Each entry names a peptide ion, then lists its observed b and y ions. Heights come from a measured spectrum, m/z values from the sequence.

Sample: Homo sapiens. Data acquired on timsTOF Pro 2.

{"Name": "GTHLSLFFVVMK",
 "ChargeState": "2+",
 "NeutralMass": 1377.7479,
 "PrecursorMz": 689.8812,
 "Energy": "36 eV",
 "ms2": {"296.135": [999, "b3"],"377.222": [437, "y3"],"409.219": [390, "b4"],"476.290": [354, "y4"],"496.251": [536, "b5"],"609.336": [146, "b6"],"623.359": [525, "y5"],"756.404": [312, "b7"],"770.427": [536, "y6"],"883.511": [317, "y7"],"903.472": [432, "b8"],"970.543": [370, "y8"],"1002.541": [359, "b9"],"1083.627": [390, "y9"],"1101.609": [432, "b10"],"1220.686": [104, "y10"],"1232.650": [114, "b11"]}}

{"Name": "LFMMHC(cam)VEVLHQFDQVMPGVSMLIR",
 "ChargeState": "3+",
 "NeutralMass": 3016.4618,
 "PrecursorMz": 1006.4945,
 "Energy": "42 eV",
 "ms2": {"619.360": [877, "y5"],"660.300": [428, "b5"],"763.359": [377, "b12++"],"872.502": [754, "y8"],"879.445": [785, "y15++"],"1007.970": [550, "b16++"],"1048.441": [795, "b8"],"1073.491": [999, "b17++"],"1099.577": [918, "y19++"],"1147.510": [408, "b9"],"1260.594": [204, "b10"]}}

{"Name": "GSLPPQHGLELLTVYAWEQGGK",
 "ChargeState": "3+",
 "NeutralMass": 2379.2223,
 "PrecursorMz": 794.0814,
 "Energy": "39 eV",
 "ms2": {"388.190": [457, "y7++"],"519.256": [999, "y9++"],"672.370": [523, "b13++"],"704.336": [632, "y6"],"717.368": [788, "b7"],"775.373": [144, "y7"],"832.438": [325, "y15++"],"887.473": [415, "b9"],"938.437": [433, "y8"],"1016.516": [602, "b10"],"1037.505": [439, "y9"],"1062.050": [355, "y19++"],"1118.592": [301, "y20++"],"1129.600": [319, "b11"],"1138.553": [126, "y10"],"1242.684": [367, "b12"]}}